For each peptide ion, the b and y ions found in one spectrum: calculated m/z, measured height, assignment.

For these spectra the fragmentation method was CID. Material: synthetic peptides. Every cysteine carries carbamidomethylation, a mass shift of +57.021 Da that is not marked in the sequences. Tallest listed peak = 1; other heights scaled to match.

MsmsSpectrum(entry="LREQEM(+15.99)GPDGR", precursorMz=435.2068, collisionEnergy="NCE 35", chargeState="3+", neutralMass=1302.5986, peaks={174.09: (0.002, "y(3)^2+"), 175.12: (0.018, "y(1)"), 200.12: (0.003, "b(3)^2+"), 222.61: (0.276, "y(4)^2+"), 232.14: (0.169, "y(2)"), 251.12: (0.184, "y(5)^2+"), 264.15: (0.013, "b(4)^2+"), 270.19: (0.092, "b(2)"), 324.64: (0.269, "y(6)^2+"), 328.67: (0.112, "b(5)^2+"), 347.17: (0.235, "y(3)"), 389.16: (0.098, "y(7)^2+"), 399.24: (0.197, "b(3)"), 402.19: (0.906, "b(6)^2+"), 430.70: (0.006, "b(7)^2+"), 444.22: (0.460, "y(4)"), 453.19: (0.026, "y(8)^2+"), 479.23: (0.032, "b(8)^2+"), 501.24: (1.000, "y(5)"), 517.71: (0.048, "y(9)^2+"), 527.29: (0.187, "b(4)"), 536.74: (0.087, "b(9)^2+"), 565.25: (0.011, "b(10)^2+"), 595.76: (0.063, "y(10)^2+"), 648.28: (0.118, "y(6)"), 656.34: (0.234, "b(5)"), 777.32: (0.008, "y(7)"), 803.37: (0.088, "b(6)"), 860.39: (0.080, "b(7)"), 1072.47: (0.001, "b(9)")})

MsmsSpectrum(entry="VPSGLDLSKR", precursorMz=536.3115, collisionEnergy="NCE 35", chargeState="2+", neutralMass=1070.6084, peaks={175.12: (0.029, "y(1)"), 197.13: (0.028, "b(2)"), 284.16: (0.011, "b(3)"), 303.21: (0.012, "y(2)"), 309.68: (0.002, "y(5)^2+"), 341.18: (0.007, "b(4)"), 366.22: (0.008, "y(6)^2+"), 390.25: (0.027, "y(3)"), 394.73: (0.018, "y(7)^2+"), 438.25: (0.101, "y(8)^2+"), 449.26: (0.010, "b(9)^2+"), 454.27: (0.050, "b(5)"), 486.78: (1.000, "y(9)^2+"), 503.33: (0.097, "y(4)"), 569.29: (0.047, "b(6)"), 618.36: (0.074, "y(5)"), 682.38: (0.014, "b(7)"), 731.44: (0.040, "y(6)"), 769.41: (0.008, "b(8)"), 788.46: (0.056, "y(7)"), 875.49: (0.156, "y(8)"), 897.50: (0.042, "b(9)"), 972.55: (0.029, "y(9)")})

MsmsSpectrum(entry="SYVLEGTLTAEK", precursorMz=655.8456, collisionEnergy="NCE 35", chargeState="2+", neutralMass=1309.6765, peaks={251.10: (0.312, "b(2)"), 276.16: (0.039, "y(2)"), 347.19: (0.135, "y(3)"), 350.17: (0.477, "b(3)"), 360.20: (0.001, "y(7)^2+"), 424.72: (0.004, "y(8)^2+"), 448.24: (0.373, "y(4)"), 463.26: (0.203, "b(4)"), 481.26: (0.023, "y(9)^2+"), 530.80: (0.216, "y(10)^2+"), 561.32: (0.122, "y(5)"), 592.30: (0.401, "b(5)"), 612.33: (0.029, "y(11)^2+"), 649.32: (0.001, "b(6)"), 662.37: (0.119, "y(6)"), 719.39: (1.000, "y(7)"), 750.37: (0.061, "b(7)"), 848.44: (0.641, "y(8)"), 863.45: (0.130, "b(8)"), 961.52: (0.716, "y(9)"), 964.50: (0.095, "b(9)"), 1035.54: (0.020, "b(10)"), 1060.59: (0.347, "y(10)"), 1164.58: (0.075, "b(11)"), 1223.65: (0.001, "y(11)")})

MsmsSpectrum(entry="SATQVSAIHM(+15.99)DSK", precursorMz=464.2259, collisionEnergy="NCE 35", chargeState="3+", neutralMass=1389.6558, peaks={147.11: (0.011, "y(1)"), 159.08: (0.057, "b(2)"), 175.09: (0.002, "y(3)^2+"), 234.14: (0.259, "y(2)"), 260.12: (0.023, "b(3)"), 317.14: (0.017, "y(5)^2+"), 349.17: (0.003, "y(3)"), 373.68: (0.010, "y(6)^2+"), 388.18: (0.012, "b(4)"), 409.20: (0.044, "y(7)^2+"), 448.24: (0.009, "b(9)^2+"), 452.71: (0.448, "y(8)^2+"), 487.25: (0.025, "b(5)"), 496.21: (0.015, "y(4)"), 502.25: (0.268, "y(9)^2+"), 566.28: (0.209, "y(10)^2+"), 574.28: (0.010, "b(6)"), 579.27: (0.086, "b(11)^2+"), 616.80: (1.000, "y(11)^2+"), 622.78: (0.009, "b(12)^2+"), 633.27: (0.016, "y(5)"), 645.32: (0.001, "b(7)"), 652.32: (0.014, "y(12)^2+"), 746.35: (0.002, "y(6)"), 758.40: (0.004, "b(8)"), 895.46: (0.001, "b(9)"), 904.42: (0.003, "y(8)"), 1003.49: (0.001, "y(9)")})

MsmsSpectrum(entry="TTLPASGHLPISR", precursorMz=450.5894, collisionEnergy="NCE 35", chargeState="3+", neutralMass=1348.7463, peaks={175.12: (0.047, "y(1)"), 188.12: (0.001, "y(3)^2+"), 203.10: (0.097, "b(2)"), 236.65: (0.009, "y(4)^2+"), 262.15: (0.001, "y(2)"), 293.19: (0.029, "y(5)^2+"), 316.19: (0.027, "b(3)"), 361.72: (0.002, "y(6)^2+"), 375.24: (0.002, "y(3)"), 383.20: (0.170, "b(8)^2+"), 390.23: (0.006, "y(7)^2+"), 413.24: (0.002, "b(4)"), 433.75: (0.021, "y(8)^2+"), 439.74: (0.018, "b(9)^2+"), 469.26: (0.012, "y(9)^2+"), 472.29: (0.058, "y(4)"), 484.28: (0.002, "b(5)"), 488.27: (0.001, "b(10)^2+"), 517.79: (0.738, "y(10)^2+"), 571.31: (0.002, "b(6)"), 574.33: (1.000, "y(11)^2+"), 585.37: (0.009, "y(5)"), 588.32: (0.002, "b(12)^2+"), 624.86: (0.048, "y(12)^2+"), 628.33: (0.001, "b(7)"), 722.43: (0.001, "y(6)"), 765.39: (0.001, "b(8)"), 779.45: (0.001, "y(7)"), 866.48: (0.002, "y(8)"), 878.47: (0.001, "b(9)"), 937.52: (0.001, "y(9)"), 1034.57: (0.001, "y(10)")})

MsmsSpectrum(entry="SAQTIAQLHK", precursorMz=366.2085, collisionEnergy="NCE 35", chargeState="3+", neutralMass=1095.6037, peaks={142.59: (0.004, "y(2)^2+"), 147.11: (0.042, "y(1)"), 159.08: (0.305, "b(2)"), 199.13: (0.029, "y(3)^2+"), 263.16: (0.033, "y(4)^2+"), 284.17: (0.026, "y(2)"), 287.14: (0.041, "b(3)"), 298.68: (0.074, "y(5)^2+"), 355.22: (0.149, "y(6)^2+"), 388.18: (0.034, "b(4)"), 397.26: (0.057, "y(3)"), 405.75: (0.241, "y(7)^2+"), 469.77: (1.000, "y(8)^2+"), 475.76: (0.054, "b(9)^2+"), 501.27: (0.042, "b(5)"), 505.29: (0.306, "y(9)^2+"), 525.31: (0.048, "y(4)"), 572.30: (0.006, "b(6)"), 596.35: (0.076, "y(5)"), 700.36: (0.004, "b(7)"), 709.44: (0.021, "y(6)"), 810.48: (0.003, "y(7)"), 813.45: (0.001, "b(8)")})

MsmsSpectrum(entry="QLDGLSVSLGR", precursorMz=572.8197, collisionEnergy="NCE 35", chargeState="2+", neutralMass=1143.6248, peaks={175.12: (0.018, "y(1)"), 232.14: (0.105, "y(2)"), 242.15: (0.059, "b(2)"), 266.17: (0.001, "y(5)^2+"), 309.68: (0.002, "y(6)^2+"), 345.22: (0.098, "y(3)"), 357.18: (0.041, "b(3)"), 366.22: (0.004, "y(7)^2+"), 414.20: (0.034, "b(4)"), 432.26: (0.716, "y(4)"), 452.25: (0.042, "y(9)^2+"), 508.79: (0.010, "y(10)^2+"), 527.28: (0.109, "b(5)"), 531.32: (0.264, "y(5)"), 614.31: (0.028, "b(6)"), 618.36: (1.000, "y(6)"), 713.38: (0.036, "b(7)"), 731.44: (0.059, "y(7)"), 788.46: (0.114, "y(8)"), 800.41: (0.016, "b(8)"), 903.49: (0.277, "y(9)"), 913.50: (0.009, "b(9)"), 970.52: (0.007, "b(10)"), 1016.57: (0.008, "y(10)")})

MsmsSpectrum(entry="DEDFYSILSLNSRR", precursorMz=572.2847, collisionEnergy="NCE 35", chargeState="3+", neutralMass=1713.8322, peaks={175.12: (0.003, "y(1)"), 209.63: (0.002, "y(3)^2+"), 245.08: (0.408, "b(2)"), 266.65: (0.003, "y(4)^2+"), 323.19: (0.009, "y(5)^2+"), 331.22: (0.001, "y(2)"), 360.10: (0.245, "b(3)"), 366.71: (0.077, "y(6)^2+"), 423.25: (0.069, "y(7)^2+"), 479.79: (0.073, "y(8)^2+"), 507.17: (0.113, "b(4)"), 523.31: (0.556, "y(9)^2+"), 532.30: (0.005, "y(4)"), 604.84: (0.737, "y(10)^2+"), 645.38: (0.001, "y(5)"), 670.24: (0.059, "b(5)"), 678.38: (1.000, "y(11)^2+"), 732.41: (0.004, "y(6)"), 757.27: (0.012, "b(6)"), 770.87: (0.006, "b(13)^2+"), 800.41: (0.026, "y(13)^2+"), 845.50: (0.002, "y(7)"), 870.35: (0.003, "b(7)"), 958.58: (0.001, "y(8)"), 983.44: (0.003, "b(8)"), 1045.61: (0.001, "y(9)"), 1070.47: (0.002, "b(9)"), 1183.55: (0.001, "b(10)"), 1297.59: (0.001, "b(11)"), 1384.63: (0.001, "b(12)")})

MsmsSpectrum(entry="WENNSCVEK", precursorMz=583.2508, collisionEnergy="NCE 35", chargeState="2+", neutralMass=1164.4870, peaks={268.13: (0.001, "y(4)^2+"), 276.16: (0.076, "y(2)"), 311.65: (0.001, "y(5)^2+"), 316.13: (0.248, "b(2)"), 375.22: (0.048, "y(3)"), 425.69: (0.012, "y(7)^2+"), 430.17: (0.040, "b(3)"), 490.21: (0.005, "y(8)^2+"), 535.25: (0.112, "y(4)"), 544.22: (0.052, "b(4)"), 622.29: (0.125, "y(5)"), 631.25: (0.020, "b(5)"), 736.33: (0.130, "y(6)"), 791.28: (0.013, "b(6)"), 850.37: (1.000, "y(7)"), 890.35: (0.023, "b(7)"), 979.41: (0.154, "y(8)"), 1019.39: (0.046, "b(8)")})

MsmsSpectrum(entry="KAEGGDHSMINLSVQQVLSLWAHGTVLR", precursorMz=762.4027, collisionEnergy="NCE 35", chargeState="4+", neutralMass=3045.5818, peaks={222.12: (0.004, "b(5)^2+"), 228.14: (0.013, "y(6)^3+"), 232.44: (0.003, "b(7)^3+"), 251.82: (0.001, "y(7)^3+"), 261.45: (0.009, "b(8)^3+"), 273.17: (0.004, "y(5)^2+"), 288.20: (0.023, "y(2)"), 305.13: (0.003, "b(9)^3+"), 329.18: (0.016, "b(3)"), 341.70: (0.046, "y(6)^2+"), 342.83: (0.019, "b(10)^3+"), 348.16: (0.017, "b(7)^2+"), 351.54: (0.013, "y(9)^3+"), 377.22: (0.022, "y(7)^2+"), 380.55: (0.005, "y(10)^3+"), 386.20: (0.015, "b(4)"), 387.27: (0.025, "y(3)"), 391.68: (0.080, "b(8)^2+"), 418.24: (0.012, "y(11)^3+"), 418.54: (0.012, "b(12)^3+"), 443.22: (0.025, "b(5)"), 451.27: (0.004, "y(12)^3+"), 457.20: (0.115, "b(9)^2+"), 470.26: (0.066, "y(8)^2+"), 480.57: (0.009, "b(14)^3+"), 488.32: (0.048, "y(4)"), 513.74: (0.198, "b(10)^2+"), 523.26: (0.032, "b(15)^3+"), 526.80: (0.047, "y(9)^2+"), 536.64: (0.033, "y(14)^3+"), 545.34: (0.165, "y(5)"), 558.25: (0.045, "b(6)"), 565.94: (0.040, "b(16)^3+"), 569.66: (0.046, "y(15)^3+"), 570.32: (0.192, "y(10)^2+"), 570.76: (0.192, "b(11)^2+"), 598.67: (0.036, "y(16)^3+"), 598.96: (0.036, "b(17)^3+"), 627.30: (0.416, "b(12)^2+"), 636.37: (0.041, "y(17)^3+"), 636.66: (0.041, "b(18)^3+"), 670.82: (0.158, "b(13)^2+"), 674.38: (0.117, "y(18)^3+"), 676.40: (0.247, "y(12)^2+"), 682.40: (0.231, "y(6)"), 695.31: (0.080, "b(7)"), 703.36: (0.087, "b(20)^3+"), 720.35: (0.224, "b(14)^2+"), 740.43: (0.245, "y(13)^2+"), 753.44: (0.277, "y(7)"), 765.39: (0.002, "b(21)^3+"), 782.34: (0.063, "b(8)"), 784.38: (0.145, "b(15)^2+"), 784.77: (0.145, "y(21)^3+"), 789.07: (0.023, "b(22)^3+"), 804.45: (0.411, "y(14)^2+"), 830.45: (0.074, "y(22)^3+"), 834.76: (0.024, "b(23)^3+"), 848.41: (0.180, "b(16)^2+"), 853.99: (0.398, "y(15)^2+"), 868.80: (0.018, "y(23)^3+"), 887.45: (0.053, "b(25)^3+"), 887.80: (0.053, "y(24)^3+"), 897.94: (1.000, "b(17)^2+"), 906.81: (0.109, "y(25)^3+"), 913.38: (0.121, "b(9)"), 920.47: (0.059, "b(26)^3+"), 939.52: (0.164, "y(8)"), 954.49: (0.308, "b(18)^2+"), 958.16: (0.043, "b(27)^3+"), 998.00: (0.058, "b(19)^2+"), 1011.07: (0.637, "y(18)^2+"), 1026.47: (0.102, "b(10)"), 1052.60: (0.035, "y(9)"), 1054.54: (0.068, "b(20)^2+"), 1133.13: (0.046, "y(20)^2+"), 1139.63: (0.062, "y(10)"), 1140.51: (0.052, "b(11)"), 1147.58: (0.009, "b(21)^2+"), 1183.10: (0.025, "b(22)^2+"), 1245.18: (0.006, "y(22)^2+"), 1251.63: (0.007, "b(23)^2+"), 1252.72: (0.022, "y(11)"), 1253.59: (0.049, "b(12)"), 1280.14: (0.009, "b(24)^2+"), 1302.69: (0.002, "y(23)^2+"), 1330.67: (0.005, "b(25)^2+"), 1331.20: (0.002, "y(24)^2+"), 1340.63: (0.020, "b(13)"), 1359.71: (0.003, "y(25)^2+"), 1436.74: (0.001, "b(27)^2+"), 1439.69: (0.016, "b(14)"), 1706.97: (0.002, "y(15)")})

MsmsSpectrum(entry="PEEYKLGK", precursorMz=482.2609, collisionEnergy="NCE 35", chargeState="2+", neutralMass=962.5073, peaks={147.11: (0.033, "y(1)"), 204.13: (0.084, "y(2)"), 223.16: (0.003, "y(4)^2+"), 227.10: (0.455, "b(2)"), 317.22: (0.127, "y(3)"), 356.15: (0.220, "b(3)"), 369.21: (0.023, "y(6)^2+"), 409.21: (0.106, "b(7)^2+"), 433.73: (0.091, "y(7)^2+"), 445.31: (0.120, "y(4)"), 519.21: (0.102, "b(4)"), 608.38: (0.291, "y(5)"), 647.30: (0.117, "b(5)"), 737.42: (1.000, "y(6)"), 760.39: (0.139, "b(6)"), 817.41: (0.157, "b(7)"), 866.46: (0.341, "y(7)")})